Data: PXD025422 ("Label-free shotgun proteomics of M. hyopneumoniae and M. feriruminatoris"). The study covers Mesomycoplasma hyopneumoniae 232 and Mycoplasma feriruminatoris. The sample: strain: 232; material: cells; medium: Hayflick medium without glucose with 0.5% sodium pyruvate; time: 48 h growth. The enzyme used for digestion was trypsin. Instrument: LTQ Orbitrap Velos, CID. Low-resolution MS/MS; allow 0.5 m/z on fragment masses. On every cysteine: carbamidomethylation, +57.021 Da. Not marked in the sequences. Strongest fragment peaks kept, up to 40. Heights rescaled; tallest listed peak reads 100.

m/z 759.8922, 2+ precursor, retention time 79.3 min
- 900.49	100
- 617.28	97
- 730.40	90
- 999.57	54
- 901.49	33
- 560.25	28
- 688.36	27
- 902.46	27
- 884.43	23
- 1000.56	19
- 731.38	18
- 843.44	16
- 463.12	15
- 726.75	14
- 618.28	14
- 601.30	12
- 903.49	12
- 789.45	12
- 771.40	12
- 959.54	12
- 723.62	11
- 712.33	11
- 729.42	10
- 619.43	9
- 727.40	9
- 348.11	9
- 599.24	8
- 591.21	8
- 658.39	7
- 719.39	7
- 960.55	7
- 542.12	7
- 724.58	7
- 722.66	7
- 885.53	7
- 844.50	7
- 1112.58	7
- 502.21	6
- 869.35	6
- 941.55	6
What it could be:
  FDGSIVGIIGPN(+0.98)GSGK (confidence 0.95)
Molecular formula: C67H107N17O23
Theoretical neutral mass: 1517.7726 Da
Share of listed intensity explained: 80%
Bonds covered: 9 of 15
Protein: Chromosome partition protein Smc (p115, Q5ZZM9)
Precursor neutral mass: 1517.770 Da
Annotated peaks:
- 900.49	100 y10
- 617.28	97 y7
- 730.40	90 y8
- 999.57	54 y11
- 901.49	33 y10 iso1
- 560.25	28 y6
- 688.36	27 ?
- 902.46	27 ?
- 884.43	23 b9-H2O
- 1000.56	19 y11 iso1
- 731.38	18 y8 iso1
- 843.44	16 y9
- 463.12	15 y5
- 726.75	14 ?
- 618.28	14 y7 iso1
- 601.30	12 b6-H2O
- 903.49	12 ?
- 789.45	12 b8
- 771.40	12 b8-H2O
- 959.54	12 b10
- 723.62	11 ?
- 712.33	11 y8-H2O
- 729.42	10 ?
- 619.43	9 ?
- 727.40	9 ?
- 348.11	9 y4
- 599.24	8 y7-H2O
- 591.21	8 ?
- 658.39	7 b7-H2O
- 719.39	7 ?
- 960.55	7 b10 iso1
- 542.12	7 y6-H2O
- 724.58	7 ?
- 722.66	7 ?
- 885.53	7 ?
- 844.50	7 y9 iso1
- 1112.58	7 y12
- 502.21	6 b5-H2O
- 869.35	6 ?
- 941.55	6 b10-H2O